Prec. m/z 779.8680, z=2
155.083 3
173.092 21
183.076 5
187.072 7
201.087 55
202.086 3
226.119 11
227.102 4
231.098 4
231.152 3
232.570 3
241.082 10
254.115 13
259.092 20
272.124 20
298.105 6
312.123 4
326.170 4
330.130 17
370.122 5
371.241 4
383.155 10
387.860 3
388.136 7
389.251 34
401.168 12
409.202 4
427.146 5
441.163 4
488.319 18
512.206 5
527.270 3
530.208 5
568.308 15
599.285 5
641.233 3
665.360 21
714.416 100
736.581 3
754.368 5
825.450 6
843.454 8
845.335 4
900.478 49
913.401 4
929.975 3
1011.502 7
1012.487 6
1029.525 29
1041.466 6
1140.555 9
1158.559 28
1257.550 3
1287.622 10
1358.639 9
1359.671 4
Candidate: EAAEEEGEPEVK[GG]K, probable; or EAAEEEGEPEVKK[GG], outside chance
The fragments leave the site open.
PTMs: a diglycine remnant of ubiquitin on K12; Elemental formula: C64H103N17O28; Theoretical neutral mass: 1557.7158 Da; Precursor error: +3.6 ppm; Bond coverage: 9 of 12; Protein's organism: Homo sapiens; Order not shown by the fragments: E1-A2, P9-E10, K12-K13
Ion assignments (best match): 173.092 [a2], 183.076 [b2-H2O], 187.072 [int. EG], 201.087 [b2], 227.102 [int. EP], 231.098 [int. EE-CO], 241.082 [int. EE-H2O], 254.115 [b3-H2O], 259.092 [int. EE], 272.124 [b3], 326.170 [int. PEV], 330.130 [int. AEE], 371.241 [y2-H2O], 383.155 [b4-H2O], 388.136 [int. EEE], 389.251 [y2], 401.168 [b4], 488.319 [y3], 512.206 [b5-H2O], 530.208 [b5], 568.308 [int. PEVK[GG]], 641.233 [b6-H2O], 714.416 [y5], 825.450 [y6-H2O], 843.454 [y6], 900.478 [y7], 1011.502 [y8-H2O], 1012.487 [y8-NH3], 1029.525 [y8], 1140.555 [y9-H2O], 1158.559 [y9], 1287.622 [y10], 1358.639 [y11]

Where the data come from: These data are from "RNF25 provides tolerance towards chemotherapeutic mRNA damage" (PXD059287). Sample: Homo sapiens. Conditions of this sample: strain: HAP1; material: cells; dose: 5 µM; time: 4 hours; extract: diGly (ubiquitin remnant) peptide enrichment. Enzyme: trypsin. Instrument: Q Exactive Plus (fragmentation by HCD).